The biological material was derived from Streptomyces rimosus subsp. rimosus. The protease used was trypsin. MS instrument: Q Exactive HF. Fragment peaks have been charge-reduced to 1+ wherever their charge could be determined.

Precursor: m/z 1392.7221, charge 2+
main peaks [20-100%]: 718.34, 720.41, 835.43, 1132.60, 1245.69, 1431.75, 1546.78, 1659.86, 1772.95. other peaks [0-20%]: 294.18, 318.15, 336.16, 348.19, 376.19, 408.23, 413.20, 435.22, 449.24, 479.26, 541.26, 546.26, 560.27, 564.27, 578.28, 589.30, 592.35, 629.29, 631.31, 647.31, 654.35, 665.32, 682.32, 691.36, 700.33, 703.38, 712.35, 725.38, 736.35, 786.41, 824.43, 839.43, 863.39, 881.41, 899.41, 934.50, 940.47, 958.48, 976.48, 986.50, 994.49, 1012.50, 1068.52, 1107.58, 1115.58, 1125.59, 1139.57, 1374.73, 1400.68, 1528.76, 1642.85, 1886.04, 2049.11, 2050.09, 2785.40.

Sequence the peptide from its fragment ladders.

Neutral mass 2783.430 Da (precursor m/z 1392.7221, 2+).

Reading from the C-terminal end, the y series starts at water plus a proton (19.018):
y2 294.18: +275.16 = a gap that fits F + K (order open)
y3 408.23: +114.05 = N
y4 479.26: +71.03 = A
y5 592.35: +113.09 = L/I
y6 720.41: +128.06 = Q
y7 835.43: +115.02 = D
y8 934.50: +99.07 = V
y10 1132.60: +198.10 = a gap that fits P + T (order open)
y11 1245.69: +113.09 = L/I
y12 1374.73: +129.04 = E
y13 1431.75: +57.02 = G
y14 1546.78: +115.03 = perhaps D
y15 1659.86: +113.08 = L/I
y16 1772.95: +113.09 = L/I
y17 1886.04: +113.09 = L/I
y18 2049.11: +163.07 = Y
Last y -> MH+ (whole peptide): 735.33 = a gap that this step does not resolve

b ions, from the N-terminus, starting at a proton (1.007):
b(n) 336.16: +335.15 = a gap that this step does not resolve
b(n) 435.22: +99.06 = V
b(n) 564.27: +129.05 = E
b(n) 665.32: +101.05 = T
b(n) 736.35: +71.03 = A
b(n) 899.41: +163.06 = Y
b(n) 1012.50: +113.09 = L/I
b(n) 1125.59: +113.09 = L/I

From these steps alone: (335.15 Da)VETAYLLL(115.03 Da)GEL(198.10 Da)VDQLAN(275.16 Da). L is written for L/I.

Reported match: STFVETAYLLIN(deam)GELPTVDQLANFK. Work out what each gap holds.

Gap 335.15 -> STF (335.148)
Gap 115.03 -> N(deam) (115.027)
Gap 198.10 -> PT (198.100)
Gap 275.16 -> FK (275.163)
The whole peptide comes to 2783.427 Da, against 2783.430 measured.

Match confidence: high
Labelled peaks: {"294.18": "y2", "318.15": "b3-H2O", "336.16": "b3", "348.19": "internal-TFV", "376.19": "internal-FVE", "408.23": "y3", "413.20": "internal-PTVD", "435.22": "b4", "449.24": "internal-TAYL", "479.26": "y4", "541.26": "internal-PTVDQ", "546.26": "b5-H2O", "564.27": "b5", "592.35": "y5", "647.31": "b6-H2O", "654.35": "internal-PTVDQL", "665.32": "b6", "703.38": "y6-NH3", "718.34": "b7-H2O", "720.41": "y6", "736.35": "b7", "835.43": "y7", "881.41": "b8-H2O", "899.41": "b8", "934.50": "y8", "994.49": "b9-H2O", "1012.50": "b9", "1107.58": "b10-H2O", "1115.58": "y10-NH3", "1125.59": "b10", "1132.60": "y10", "1245.69": "y11", "1374.73": "y12", "1431.75": "y13", "1528.76": "y14-H2O", "1546.78": "y14", "1642.85": "y15-NH3", "1659.86": "y15", "1772.95": "y16", "1886.04": "y17", "2049.11": "y18"}